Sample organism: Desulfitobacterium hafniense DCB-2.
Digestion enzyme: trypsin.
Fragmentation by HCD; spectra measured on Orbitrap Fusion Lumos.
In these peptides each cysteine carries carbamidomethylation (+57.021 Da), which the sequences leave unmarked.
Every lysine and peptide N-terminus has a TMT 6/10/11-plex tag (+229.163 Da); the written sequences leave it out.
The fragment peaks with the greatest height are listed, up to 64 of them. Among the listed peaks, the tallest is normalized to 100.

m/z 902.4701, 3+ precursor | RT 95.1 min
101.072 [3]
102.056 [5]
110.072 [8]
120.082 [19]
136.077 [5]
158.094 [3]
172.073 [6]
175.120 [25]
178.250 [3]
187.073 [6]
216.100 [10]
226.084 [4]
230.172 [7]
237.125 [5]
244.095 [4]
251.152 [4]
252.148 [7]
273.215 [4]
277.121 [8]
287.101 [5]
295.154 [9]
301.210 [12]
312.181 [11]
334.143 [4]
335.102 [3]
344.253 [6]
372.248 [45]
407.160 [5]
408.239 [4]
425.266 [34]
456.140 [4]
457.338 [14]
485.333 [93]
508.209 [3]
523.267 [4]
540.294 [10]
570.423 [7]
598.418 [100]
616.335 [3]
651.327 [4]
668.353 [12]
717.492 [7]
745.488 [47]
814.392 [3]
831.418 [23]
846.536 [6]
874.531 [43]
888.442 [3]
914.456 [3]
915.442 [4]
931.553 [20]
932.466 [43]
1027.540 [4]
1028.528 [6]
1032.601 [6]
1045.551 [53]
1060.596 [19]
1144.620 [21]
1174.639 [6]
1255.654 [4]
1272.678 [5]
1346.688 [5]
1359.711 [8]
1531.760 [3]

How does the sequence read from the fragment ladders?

The 3+ precursor at m/z 902.4701 corresponds to a neutral mass of 2704.388 Da.

With water plus a proton (19.018) as the starting point, the y ladder from the C-terminus reads:
y1 175.120: +156.102 = R
y2 312.181: +137.061 = H
y3 425.266: +113.085 = L/I
y4 540.294: +115.028 = D
y5 668.353: +128.059 = Q
y6 831.418: +163.065 = Y
y7 932.466: +101.048 = T
y8 1045.551: +113.085 = L/I
y9 1144.620: +99.069 = V
y10 1272.678: +128.058 = Q
y11 1359.711: +87.033 = S
y13 1531.760: +172.049 = a gap that could be D + G
From the final y ion to the whole peptide (MH+): 1173.64 = an unread stretch

The b series goes from the N-terminus, and its starting value is a proton (1.007):
b1 301.210: +300.203 = A with the terminal +229.16
b2 372.248: +71.038 = A
b3 485.333: +113.085 = L/I
b4 598.418: +113.085 = L/I
b5 745.488: +147.070 = F
b6 874.531: +129.043 = E
b7 931.553: +57.022 = G
b8 1060.596: +129.043 = E
b9 1174.639: +114.043 = N
b11 1346.688: +172.049 = a gap that could be D + G

That gives AALLFEGEN[172.049]SQVLTYQDLHR; these steps do not settle the rest. Mass does not tell L from I, so L stands for either.

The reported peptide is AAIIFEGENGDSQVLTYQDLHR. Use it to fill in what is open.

172.049: GD, 172.048 by calculation
Total: 2704.366 Da calculated, 2704.388 Da from the precursor.

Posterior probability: 99%
Explained peaks:
y1: 175.120
y2: 312.181
y3: 425.266
y4: 540.294
y5: 668.353
y6: 831.418
y7: 932.466
y8: 1045.551
y9: 1144.620
y10: 1272.678
y11: 1359.711
y13: 1531.760
b1: 301.210
b2: 372.248
b3: 485.333
b4: 598.418
b5: 745.488
b6: 874.531
b7: 931.553
b8: 1060.596
b9: 1174.639
b11: 1346.688
y1-NH3: 158.094
y2-NH3: 295.154
y3-NH3: 408.239
y4-NH3: 523.267
y5-NH3: 651.327
y6-NH3: 814.392
y7-H2O: 914.456
y7-NH3: 915.442
y8-H2O: 1027.540
y8-NH3: 1028.528
y10-NH3: 1255.654
a1: 273.215
a2: 344.253
a3: 457.338
a4: 570.423
a5: 717.492
a6: 846.536
a8: 1032.601
int NG: 172.073
int EG: 187.073
int SQ: 216.100
int EN-H2O: 226.084
int EN: 244.095
int LH: 251.152
int FE: 277.121
int NGD: 287.101
int FEG: 334.143
int YQD: 407.160
int TYQD: 508.209
immonium Q: 101.072
immonium E: 102.056
immonium H: 110.072
immonium F: 120.082
immonium Y: 136.077
tag ion: 230.172